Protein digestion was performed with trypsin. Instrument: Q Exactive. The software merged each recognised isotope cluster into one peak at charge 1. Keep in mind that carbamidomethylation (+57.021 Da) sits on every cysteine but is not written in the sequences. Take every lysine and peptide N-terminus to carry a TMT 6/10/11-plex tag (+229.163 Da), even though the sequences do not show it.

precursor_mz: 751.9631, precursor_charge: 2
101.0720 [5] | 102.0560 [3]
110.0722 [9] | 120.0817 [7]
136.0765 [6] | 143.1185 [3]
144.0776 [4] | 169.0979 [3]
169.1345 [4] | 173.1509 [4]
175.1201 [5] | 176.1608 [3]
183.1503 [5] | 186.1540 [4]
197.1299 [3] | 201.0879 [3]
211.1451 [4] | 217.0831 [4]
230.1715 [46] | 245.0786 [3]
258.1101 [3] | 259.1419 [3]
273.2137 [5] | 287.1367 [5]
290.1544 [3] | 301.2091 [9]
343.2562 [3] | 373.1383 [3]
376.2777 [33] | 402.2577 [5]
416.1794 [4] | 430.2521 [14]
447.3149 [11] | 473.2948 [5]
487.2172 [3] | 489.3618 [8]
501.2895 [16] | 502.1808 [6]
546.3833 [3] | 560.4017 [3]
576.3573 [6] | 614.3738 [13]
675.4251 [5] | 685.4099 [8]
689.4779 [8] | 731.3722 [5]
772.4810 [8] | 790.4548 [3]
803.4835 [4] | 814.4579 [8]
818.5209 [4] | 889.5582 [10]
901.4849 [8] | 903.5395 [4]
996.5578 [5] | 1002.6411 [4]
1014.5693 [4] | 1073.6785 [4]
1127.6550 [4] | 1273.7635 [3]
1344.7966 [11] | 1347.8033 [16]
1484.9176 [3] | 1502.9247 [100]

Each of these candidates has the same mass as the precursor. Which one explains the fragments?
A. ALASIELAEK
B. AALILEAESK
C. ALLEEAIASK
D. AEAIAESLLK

It's D: AEAIAESLLK.

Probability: 99%
Explained peaks:
y1 +K	376.2777
y2 +L	489.3618
y4 +SL	689.4779
y5 +E	818.5209
y6 +A	889.5582
y7 +I	1002.6411
y8 +A	1073.6785
b1 +A	301.2091
b2 +E	430.2521
b3 +A	501.2895
b4 +I	614.3738
b5 +A	685.4099
b6 +E	814.4579
b7 +S	901.4849
b8 +L	1014.5693
b9 +L	1127.6550
b8-H2O	996.5578
a1	273.2137
a2	402.2577
a3	473.2948
precursor	1502.9247
imm. E	102.0560
whole tag	230.1715